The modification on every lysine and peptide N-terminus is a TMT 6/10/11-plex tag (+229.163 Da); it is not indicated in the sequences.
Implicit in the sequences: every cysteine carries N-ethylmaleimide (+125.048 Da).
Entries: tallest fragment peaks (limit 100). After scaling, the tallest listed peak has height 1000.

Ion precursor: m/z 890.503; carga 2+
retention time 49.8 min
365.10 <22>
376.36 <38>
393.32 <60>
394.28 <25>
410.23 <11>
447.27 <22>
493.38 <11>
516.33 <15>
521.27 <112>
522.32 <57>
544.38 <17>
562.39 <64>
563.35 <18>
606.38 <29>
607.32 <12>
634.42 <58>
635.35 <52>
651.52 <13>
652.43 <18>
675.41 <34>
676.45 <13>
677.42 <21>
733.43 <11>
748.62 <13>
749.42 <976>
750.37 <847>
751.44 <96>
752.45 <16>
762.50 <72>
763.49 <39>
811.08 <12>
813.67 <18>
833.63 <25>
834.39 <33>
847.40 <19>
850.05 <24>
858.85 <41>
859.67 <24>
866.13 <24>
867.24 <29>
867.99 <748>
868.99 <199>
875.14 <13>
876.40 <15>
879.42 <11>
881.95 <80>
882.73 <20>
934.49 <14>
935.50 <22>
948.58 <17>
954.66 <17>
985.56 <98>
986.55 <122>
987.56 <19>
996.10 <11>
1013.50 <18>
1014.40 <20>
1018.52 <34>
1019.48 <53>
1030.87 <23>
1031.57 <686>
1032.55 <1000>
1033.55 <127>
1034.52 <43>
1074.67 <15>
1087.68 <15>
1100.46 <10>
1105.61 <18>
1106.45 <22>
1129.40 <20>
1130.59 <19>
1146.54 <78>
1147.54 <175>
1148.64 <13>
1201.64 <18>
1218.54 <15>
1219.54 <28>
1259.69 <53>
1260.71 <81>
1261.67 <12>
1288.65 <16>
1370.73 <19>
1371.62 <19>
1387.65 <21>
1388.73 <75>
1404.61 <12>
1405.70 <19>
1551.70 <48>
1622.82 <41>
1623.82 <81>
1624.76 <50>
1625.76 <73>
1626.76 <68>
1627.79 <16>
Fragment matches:
376.36 → y1 +K
447.27 → y2 +A
562.39 → y3 +S[Formyl]
675.41 → y4 +I
762.50 → y5 +S
833.63 → y6 +A
1031.57 → y8 +PT
1146.54 → y9 +D
1259.69 → y10 +L
393.32 → b1 +Y
521.27 → b2 +Q
634.42 → b3 +L
749.42 → b4 +D
1018.52 → b7 +PTA
1105.61 → b8 +S
606.38 → a3
563.35 → y3 M+1
676.45 → y4 M+1
763.49 → y5 M+1
Best match: YQLDPTASIS[Formyl]AK (confidence 90%)
Mods: formylation on S10
Chemical formula: C74[13C]8H132N16[15N]2O25
Theoretical neutral mass: 1778.9820 Da
Intensity explained: 32%
Cleavages seen: 10 of 11
Species: Mus musculus

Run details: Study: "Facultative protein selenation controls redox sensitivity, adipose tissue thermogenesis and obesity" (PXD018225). Sample: Mus musculus. The study developed a mass spectrometric method to detect selenium incorporated into proteins in place of sulfur, focusing on thermogenic adipose tissue in mice. It examined facultative selenocysteine incorporation at cysteine sites such as UCP1 C253 and the effect of dietary selenium supplementation. Peptides were generated by digestion with trypsin. Fragmentation: CID; instrument: LTQ Orbitrap Velos. Fragment masses are of low resolution, good to about 0.5 m/z.